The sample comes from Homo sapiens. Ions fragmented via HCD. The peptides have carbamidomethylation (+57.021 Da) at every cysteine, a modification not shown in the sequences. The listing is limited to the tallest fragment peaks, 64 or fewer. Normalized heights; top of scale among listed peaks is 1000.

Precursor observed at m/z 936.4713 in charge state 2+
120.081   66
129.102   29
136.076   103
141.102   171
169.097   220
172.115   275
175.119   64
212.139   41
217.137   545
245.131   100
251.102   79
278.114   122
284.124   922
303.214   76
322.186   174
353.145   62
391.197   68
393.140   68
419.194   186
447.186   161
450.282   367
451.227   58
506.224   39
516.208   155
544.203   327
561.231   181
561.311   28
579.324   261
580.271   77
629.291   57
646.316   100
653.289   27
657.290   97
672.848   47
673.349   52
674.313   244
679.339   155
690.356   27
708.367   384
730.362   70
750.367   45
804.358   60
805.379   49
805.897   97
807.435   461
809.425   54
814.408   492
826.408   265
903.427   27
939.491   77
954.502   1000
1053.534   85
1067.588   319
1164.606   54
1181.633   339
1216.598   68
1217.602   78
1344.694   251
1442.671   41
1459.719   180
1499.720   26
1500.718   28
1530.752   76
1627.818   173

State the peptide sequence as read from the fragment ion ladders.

The neutral mass calculated from the precursor m/z 936.4713 and charge 2+ is 1870.928 Da.

y series from the C-terminal end, starting value H2O + H+ (19.018):
y2 303.214: +284.196 = a gap that may be K + R (this step gives no order)
y3 450.282: +147.068 = F
y4 579.324: +129.042 = E
y5 708.367: +129.043 = E
y6 807.435: +99.068 = V
y7 954.502: +147.067 = F
y8 1067.588: +113.086 = L/I
y9 1181.633: +114.045 = N
y10 1344.694: +163.061 = Y
y11 1459.719: +115.025 = D
y12 1530.752: +71.033 = A
y13 1627.818: +97.066 = P
Intact peptide (MH+) less the final y ion: 244.12 = a gap that may be F + P, or L/I + M (this step gives no order)

Putting the steps together: [244.12 Da]PADYNLFVEEF[284.196 Da]. This is not a full sequence. Mass does not tell L from I, so L stands for either.

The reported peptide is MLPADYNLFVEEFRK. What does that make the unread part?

244.12 Da is ML, whose residues add up to 244.125.
284.196 Da is RK, whose residues add up to 284.196.
Whole peptide: calculated 1870.929 Da, measured 1870.928.

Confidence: secure
Labelled peaks: 954.502 y7, 284.124 int. PAD, 217.137 a2, 814.408 y13++, 807.435 y6, 708.367 y5, 450.282 y3, 1181.633 y9, 1067.588 y8, 579.324 y4, 1344.694 y10, 674.313 int. PADYNL, 169.097 int. PA, 561.231 int. PADYN, 1459.719 y11, 1627.818 y13, 141.102 int. PA-CO, 447.186 int. PADY, 278.114 int. YN, 136.076 imm(Y), 245.131 b2, 805.897 y13-NH3++, 1530.752 y12, 303.214 y2, 730.362 y11++, 391.197 int. YNL, 393.140 int. DYN, 120.081 imm(F), 1164.606 y9-NH3, 673.349 y10++ isotope, 672.848 y10++, 506.224 int. DYNL, 129.102 y1-H2O, 561.311 y4-H2O, 690.356 y5-H2O